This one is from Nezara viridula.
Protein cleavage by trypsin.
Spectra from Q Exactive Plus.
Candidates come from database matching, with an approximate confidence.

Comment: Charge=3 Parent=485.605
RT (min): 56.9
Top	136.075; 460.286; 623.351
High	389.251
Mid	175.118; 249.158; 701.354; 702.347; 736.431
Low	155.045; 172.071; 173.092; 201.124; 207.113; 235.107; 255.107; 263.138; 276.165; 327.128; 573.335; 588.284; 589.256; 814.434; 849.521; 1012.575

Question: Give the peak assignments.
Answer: y5+ at 623.351; immonium Y at 136.075; y4+ at 460.286; y3+ at 389.251; y6+ at 736.431; y1+ at 175.118; b7-NH3+ at 702.347; b7-H2O+ at 701.354; int YA-CO at 207.113; y2+ at 276.165; b2+ at 172.071; y8+ at 1012.575; int YA at 235.107; b6-NH3+ at 589.256; y7+ at 849.521; b2-NH3+ at 155.045; b4-NH3+ at 327.128; int VY at 263.138; b3-H2O+ at 255.107; b8-H2O+ at 814.434; int TA at 173.092

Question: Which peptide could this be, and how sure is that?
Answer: GNTAVYLLYALTR
Match confidence: 0.99